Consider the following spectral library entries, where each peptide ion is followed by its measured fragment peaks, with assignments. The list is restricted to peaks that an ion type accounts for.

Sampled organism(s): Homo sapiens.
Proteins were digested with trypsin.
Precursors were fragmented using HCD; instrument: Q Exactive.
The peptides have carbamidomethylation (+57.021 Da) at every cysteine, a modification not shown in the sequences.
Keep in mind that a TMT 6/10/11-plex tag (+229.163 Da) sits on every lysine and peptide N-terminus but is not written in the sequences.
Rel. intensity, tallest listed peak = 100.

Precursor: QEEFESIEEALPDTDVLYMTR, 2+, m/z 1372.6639
    175.119 <33> = y1
    230.170 <67> = intact tag
    330.234 <37> = a1
    358.229 <59> = b1
    429.163 <39> = PDTD internal
    459.276 <13> = a2
    487.272 <60> = b2
    528.231 <22> = PDTDV internal
    570.270 <21> = y4
    588.321 <37> = a3
    616.315 <94> = b3
    735.387 <8> = a4
    763.384 <41> = b4
    782.423 <95> = y6
    864.431 <12> = a5
    892.425 <58> = b5
    961.449 <21> = b6-H2O
    979.457 <64> = b6
    998.498 <100> = y8
    1074.532 <11> = b7-H2O
    1092.545 <22> = b7
    1210.575 <69> = y10
    1221.581 <32> = b8
    1323.664 <9> = y11
    1394.696 <23> = y12
    1421.667 <33> = b10
    1523.746 <24> = y13
    1534.746 <26> = b11
    1535.752 <27> = b11 13C
    1652.783 <11> = y14
    1852.895 <21> = y16
Match confidence: 0.99